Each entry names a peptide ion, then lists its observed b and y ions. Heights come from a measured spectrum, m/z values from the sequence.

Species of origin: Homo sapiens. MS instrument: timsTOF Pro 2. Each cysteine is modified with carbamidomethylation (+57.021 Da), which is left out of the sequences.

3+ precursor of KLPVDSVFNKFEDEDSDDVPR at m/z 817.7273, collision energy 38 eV
1323.534:48(y11) 1176.465:18(y10) 1162.040:50(y20^2) 1105.498:89(y19^2) 1056.971:53(y18^2) 1047.422:54(y9) 1040.971:74(b18^2) 1007.437:65(y17^2)
1000.546:56(b9) 983.457:65(b17^2) 949.924:86(y16^2) 932.396:74(y8) 906.408:72(y15^2) 856.874:100(y14^2) 824.914:38(b14^2) 803.353:42(y7)
783.339:59(y13^2) 739.435:51(b7) 726.318:68(y12^2) 688.326:60(y6) 640.366:43(b6) 601.294:53(y5) 486.267:59(y4) 371.240:76(y3)
272.172:63(y2) 242.186:59(b2)

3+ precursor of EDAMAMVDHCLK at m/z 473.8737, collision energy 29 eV
973.459:24(y8) 902.422:47(y7) 771.382:92(y6) 672.313:26(y5) 557.286:63(y4) 552.754:17(y9^2) 487.233:100(y8^2) 447.154:24(b4)
420.228:59(y3) 260.197:46(y2)

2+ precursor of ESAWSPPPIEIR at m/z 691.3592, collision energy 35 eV
1165.636:15(y10) 1094.599:16(y9) 908.520:55(y8) 821.488:100(y7) 724.435:36(y6) 658.283:30(b6) 627.382:44(y5) 561.230:61(b5)
474.198:35(b4) 288.203:29(y2) 288.119:36(b3)

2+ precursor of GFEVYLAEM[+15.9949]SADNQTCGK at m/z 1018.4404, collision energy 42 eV
1327.525:30(y12) 1256.488:75(y11) 1143.503:85(b10) 980.410:67(y9) 893.378:95(y8) 822.341:82(y7) 780.393:33(b7) 707.314:18(y6)
596.271:26(b5) 465.213:100(y4)

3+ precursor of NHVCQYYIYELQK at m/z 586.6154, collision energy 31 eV
1119.572:26(y8) 1078.478:21(b8) 965.393:22(b7) 956.509:33(y7) 802.330:82(b6) 793.445:77(y6) 685.795:32(b10^2) 680.361:94(y5)
639.267:100(b5) 539.742:25(b8^2) 517.298:54(y4) 511.208:21(b4) 483.200:20(b7^2) 401.669:30(b6^2) 388.255:46(y3) 351.178:74(b3)
320.137:29(b5^2) 275.171:39(y2) 259.153:27(y4^2) 252.109:30(b2)

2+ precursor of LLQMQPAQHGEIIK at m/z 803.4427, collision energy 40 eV
1346.688:15(b12) 1251.651:23(y11) 1233.604:21(b11) 1120.611:15(y10) 1104.562:18(b10) 1047.540:21(b9) 992.552:100(y9) 895.500:20(y8)
824.462:25(y7) 696.404:29(y6) 614.333:32(b5) 559.345:21(y5) 486.274:29(b4) 355.234:38(b3) 227.175:25(b2)

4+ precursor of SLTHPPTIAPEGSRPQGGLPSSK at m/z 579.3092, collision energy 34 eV
1170.623:23(y12) 918.504:35(b9) 889.973:45(y18^2) 870.468:30(y9) 847.467:30(b8) 841.447:37(y17^2) 734.383:62(b7) 734.381:51(y15^2)
698.863:100(y14^2) 650.336:53(y13^2) 645.357:43(y7) 644.830:40(b13^2) 585.815:63(y12^2) 536.283:44(b5) 531.314:40(y5) 439.230:69(b4)
418.230:40(y4) 302.171:29(b3) 234.145:33(y2)

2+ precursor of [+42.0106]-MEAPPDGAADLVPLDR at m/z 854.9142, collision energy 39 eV
1335.690:85(y13) 1238.638:48(y12) 1141.585:57(y11) 1110.477:68(b11) 1026.558:64(y10) 969.536:73(y9) 882.366:79(b9) 827.462:34(y7)
811.329:48(b8) 740.292:100(b7) 712.435:69(y6) 599.351:6(y5) 500.283:94(y4) 471.191:75(b4) 374.138:71(b3) 303.101:83(b2)

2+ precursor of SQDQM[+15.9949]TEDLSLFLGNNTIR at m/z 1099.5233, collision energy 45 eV
1134.627:68(y10) 951.336:41(b8) 934.510:80(y8) 836.309:59(b7) 787.442:100(y7) 674.358:81(y6)

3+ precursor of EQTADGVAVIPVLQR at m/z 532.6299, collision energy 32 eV
895.572:23(y8) 871.416:21(b9) 772.347:19(b8) 701.310:31(b7) 612.383:100(y5) 602.242:23(b6) 515.330:29(y4) 416.262:27(y3)
306.695:43(y5^2)

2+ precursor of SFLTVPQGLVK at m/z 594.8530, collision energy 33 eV
954.598:51(y9) 841.514:23(y8) 740.466:19(y7) 641.398:100(y6) 548.308:30(b5) 544.345:22(y5) 449.239:46(b4) 416.287:37(y4)
359.265:23(y3) 235.108:19(b2)

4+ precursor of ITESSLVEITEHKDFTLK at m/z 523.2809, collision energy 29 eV
1118.584:21(y9) 1017.536:36(y8) 751.435:33(y6) 730.398:46(b7) 680.859:100(y11^2) 631.330:20(b6) 623.340:71(y5) 559.796:73(y9^2)
508.313:30(y4) 444.751:32(y7^2)

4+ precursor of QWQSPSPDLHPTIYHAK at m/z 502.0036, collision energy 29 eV
966.516:33(y8) 829.457:100(y7) 732.404:36(y6) 689.859:12(y12^2) 646.343:51(y11^2) 631.356:39(y5) 627.289:47(b5) 597.817:22(y10^2)
530.236:6(b4) 518.272:42(y4) 443.204:25(b3) 355.209:55(y3) 315.145:50(b2)